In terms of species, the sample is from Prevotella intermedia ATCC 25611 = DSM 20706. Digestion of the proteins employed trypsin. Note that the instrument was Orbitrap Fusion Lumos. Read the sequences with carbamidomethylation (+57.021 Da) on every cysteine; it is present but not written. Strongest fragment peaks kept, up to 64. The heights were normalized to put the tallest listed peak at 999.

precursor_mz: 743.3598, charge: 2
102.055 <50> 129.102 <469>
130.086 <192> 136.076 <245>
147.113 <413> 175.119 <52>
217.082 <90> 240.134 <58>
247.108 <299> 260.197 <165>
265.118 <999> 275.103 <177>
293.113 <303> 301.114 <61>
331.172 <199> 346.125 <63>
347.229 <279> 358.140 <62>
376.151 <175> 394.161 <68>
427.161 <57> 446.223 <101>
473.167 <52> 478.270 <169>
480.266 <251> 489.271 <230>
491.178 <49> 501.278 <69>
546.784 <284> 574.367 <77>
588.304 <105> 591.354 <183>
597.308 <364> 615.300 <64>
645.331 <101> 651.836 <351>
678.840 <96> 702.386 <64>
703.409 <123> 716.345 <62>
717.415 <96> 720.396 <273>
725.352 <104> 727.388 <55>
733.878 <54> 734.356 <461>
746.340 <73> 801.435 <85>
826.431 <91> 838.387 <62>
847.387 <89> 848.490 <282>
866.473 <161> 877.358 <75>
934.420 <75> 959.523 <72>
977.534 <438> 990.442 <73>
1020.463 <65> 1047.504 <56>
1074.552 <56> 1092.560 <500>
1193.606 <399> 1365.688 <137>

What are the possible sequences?
* EYTN[Deamidated]EKELMSLK [99%]

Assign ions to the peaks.
| m/z | ion |
|---|---|
| 147.11 | y1 |
| 260.20 | y2 |
| 347.23 | y3 |
| 478.27 | y4 |
| 591.35 | y5 |
| 720.40 | y6 |
| 848.49 | y7 |
| 977.53 | y8 |
| 489.27 | y8(2+) |
| 1092.56 | y9 |
| 546.78 | y9(2+) |
| 1193.61 | y10 |
| 597.31 | y10(2+) |
| 678.84 | y11(2+) |
| 293.11 | b2 |
| 394.16 | b3 |
| 129.10 | y1-18 |
| 130.09 | y1-17 |
| 702.39 | y6-18 |
| 959.52 | y8-18 |
| 480.27 | y8-18(2+) |
| 1074.55 | y9-18 |
| 588.30 | y10-18(2+) |
| 275.10 | b2-18 |
| 376.15 | b3-18 |
| 491.18 | b4-18 |
| 877.36 | b7-18 |
| 990.44 | b8-18 |
| 102.06 | a1 |
| 265.12 | a2 |
| 734.36 | parent-18(2+) |
| 217.08 | internal-TN[Deamidated] |
| 346.13 | internal-TN[Deamidated]E |
| 136.08 | imm. Y |

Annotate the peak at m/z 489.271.
The peak at m/z 489.271 comes from y8(2+), that is, the last 8 residues (EKELMSLK), charge 2+.

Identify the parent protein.
BACON domain-containing protein (CTM59_04120, A0A2M8TMX7), residues 308 to 319 (not unique: other genes encoding it, 11).

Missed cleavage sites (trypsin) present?
1; cleavage was missed after K6.